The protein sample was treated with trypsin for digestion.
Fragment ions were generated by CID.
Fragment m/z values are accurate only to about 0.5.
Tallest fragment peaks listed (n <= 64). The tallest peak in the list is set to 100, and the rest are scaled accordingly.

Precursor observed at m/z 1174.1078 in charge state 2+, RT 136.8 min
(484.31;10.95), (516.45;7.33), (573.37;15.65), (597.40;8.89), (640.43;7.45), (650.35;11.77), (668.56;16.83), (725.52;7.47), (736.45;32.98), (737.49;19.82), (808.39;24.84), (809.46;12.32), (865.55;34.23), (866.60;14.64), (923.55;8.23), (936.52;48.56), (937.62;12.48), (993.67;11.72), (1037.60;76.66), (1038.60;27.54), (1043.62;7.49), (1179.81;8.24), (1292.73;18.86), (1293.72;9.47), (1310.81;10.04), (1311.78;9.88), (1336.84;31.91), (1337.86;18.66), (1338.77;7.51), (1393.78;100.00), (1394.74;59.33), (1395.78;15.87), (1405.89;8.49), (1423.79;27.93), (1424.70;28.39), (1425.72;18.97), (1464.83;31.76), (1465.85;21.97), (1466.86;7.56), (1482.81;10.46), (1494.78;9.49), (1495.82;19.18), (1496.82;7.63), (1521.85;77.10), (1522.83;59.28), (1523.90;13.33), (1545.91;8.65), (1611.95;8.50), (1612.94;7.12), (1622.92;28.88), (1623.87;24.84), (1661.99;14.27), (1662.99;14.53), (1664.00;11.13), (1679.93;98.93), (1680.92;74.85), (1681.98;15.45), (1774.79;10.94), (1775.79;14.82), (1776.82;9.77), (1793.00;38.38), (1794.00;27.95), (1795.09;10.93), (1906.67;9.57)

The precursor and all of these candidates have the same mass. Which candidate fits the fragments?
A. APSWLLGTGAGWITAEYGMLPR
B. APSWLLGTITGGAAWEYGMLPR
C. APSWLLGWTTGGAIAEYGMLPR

Candidate A: APSWLLGTGAGWITAEYGMLPR. Matching the b and y ions to the spectrum gives 19 for A, 13 for B and 13 for C.

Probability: 99%
Identified fragments: y4+ (516.45) | y5+ (573.37) | a6+ (640.43) | b6-H2O+ (650.35) | b6+ (668.56) | b7+ (725.52) | y6+ (736.45) | y6+ M+1 (737.49) | b8-H2O+ (808.39) | b8-H2O+ M+1 (809.46) | y7+ (865.55) | y7+ M+1 (866.60) | y8+ (936.52) | y8+ M+1 (937.62) | b11-H2O+ (993.67) | y9+ (1037.60) | y9+ M+1 (1038.60) | b13-H2O+ (1292.73) | b13-H2O+ M+1 (1293.72) | b13+ (1310.81) | b13+ M+1 (1311.78) | y11+ (1336.84) | y11+ M+1 (1337.86) | y12+ (1393.78) | y12+ M+1 (1394.74) | y13+ (1464.83) | y13+ M+1 (1465.85) | b15+ (1482.81) | y14+ (1521.85) | y14+ M+1 (1522.83) | b16+ (1611.95) | b16+ M+1 (1612.94) | y15+ (1622.92) | y15+ M+1 (1623.87) | y16-H2O+ (1661.99) | y16-H2O+ M+1 (1662.99) | y16+ (1679.93) | y16+ M+1 (1680.92) | y17+ (1793.00) | y17+ M+1 (1794.00)